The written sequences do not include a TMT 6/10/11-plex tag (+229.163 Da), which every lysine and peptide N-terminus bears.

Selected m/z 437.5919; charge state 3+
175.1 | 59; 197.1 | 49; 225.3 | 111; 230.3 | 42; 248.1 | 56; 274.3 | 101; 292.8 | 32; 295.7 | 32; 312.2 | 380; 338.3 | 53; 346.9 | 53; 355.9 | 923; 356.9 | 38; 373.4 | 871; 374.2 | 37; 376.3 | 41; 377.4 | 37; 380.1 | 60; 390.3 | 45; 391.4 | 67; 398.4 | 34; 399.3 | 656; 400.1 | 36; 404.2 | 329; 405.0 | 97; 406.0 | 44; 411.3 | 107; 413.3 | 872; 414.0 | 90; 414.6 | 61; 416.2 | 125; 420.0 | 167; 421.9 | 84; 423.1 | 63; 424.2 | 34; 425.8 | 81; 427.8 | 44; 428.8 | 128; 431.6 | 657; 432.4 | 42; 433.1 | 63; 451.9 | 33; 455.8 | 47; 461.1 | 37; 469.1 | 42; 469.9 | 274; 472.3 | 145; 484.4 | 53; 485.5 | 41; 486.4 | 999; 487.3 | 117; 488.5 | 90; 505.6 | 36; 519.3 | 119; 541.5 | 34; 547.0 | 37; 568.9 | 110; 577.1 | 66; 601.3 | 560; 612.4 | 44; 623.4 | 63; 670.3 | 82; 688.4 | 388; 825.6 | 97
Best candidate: LEESHIVVR
Posterior probability: 0.99
Mods: only the fixed ones | Explained intensity: 65% | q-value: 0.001
Peak labels: 175.1 (y(1)+), 274.3 (y(2)+), 312.2 (y(5)++), 355.9 (y(6)++), 373.4 (y(3)+), 411.3 (y(7)-H2O++), 413.3 (b(5)++), 431.6 (precursor-H2O+++), 469.9 (b(6)++), 472.3 (b(2)+), 486.4 (y(4)+), 487.3 (y(4)+ isotope), 519.3 (b(7)++), 568.9 (b(8)++), 601.3 (b(3)+), 688.4 (b(4)+), 825.6 (b(5)+)

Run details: The peptides result from digestion with trypsin. Acquisition: CID on Orbitrap Fusion Lumos. Fragments were measured at unit resolution, so match them within 0.5 m/z.